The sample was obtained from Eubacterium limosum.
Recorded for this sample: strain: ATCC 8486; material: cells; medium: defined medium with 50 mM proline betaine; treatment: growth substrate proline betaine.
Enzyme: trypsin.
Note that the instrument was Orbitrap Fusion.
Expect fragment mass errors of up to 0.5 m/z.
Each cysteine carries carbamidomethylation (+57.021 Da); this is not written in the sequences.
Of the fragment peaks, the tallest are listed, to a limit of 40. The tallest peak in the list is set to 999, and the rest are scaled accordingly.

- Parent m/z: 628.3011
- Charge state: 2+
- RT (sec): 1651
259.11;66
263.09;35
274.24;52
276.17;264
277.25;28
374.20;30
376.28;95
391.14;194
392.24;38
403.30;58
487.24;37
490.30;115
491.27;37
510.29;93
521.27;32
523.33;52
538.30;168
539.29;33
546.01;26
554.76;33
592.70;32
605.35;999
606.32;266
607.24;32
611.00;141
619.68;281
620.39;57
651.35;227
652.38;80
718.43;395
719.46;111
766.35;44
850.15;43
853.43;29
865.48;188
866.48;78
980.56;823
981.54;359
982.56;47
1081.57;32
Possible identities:
- FQDFIN[+0.9840]SEVR: 99%
Formula: C56H82N14O19; Calculated mass: 1254.5881 Da; Mass error: -0.3 ppm; Explained intensity: 89%; Cleavages seen: 9 of 9; Source protein: Pyruvate:ferredoxin oxidoreductase (nifJ, A0AAC9W427); Neutral mass: 1254.588 Da
What each peak is: 259.11 = b2-NH3 | 274.24 = y2 | 276.17 = b2 | 374.20 = b3-NH3 | 391.14 = b3 | 392.24 = b3 isotope | 403.30 = y3 | 490.30 = y4 | 491.27 = y4 isotope | 510.29 = a4 | 521.27 = b4-NH3 | 538.30 = b4 | 539.29 = b4 isotope | 554.76 = y9++ | 605.35 = y5 | 606.32 = y5 isotope | 619.68 = prec-H2O++ | 651.35 = b5 | 652.38 = b5 isotope | 718.43 = y6 | 719.46 = y6 isotope | 766.35 = b6 | 853.43 = b7 | 865.48 = y7 | 866.48 = y7 isotope | 980.56 = y8 | 981.54 = y8 isotope | 1081.57 = b9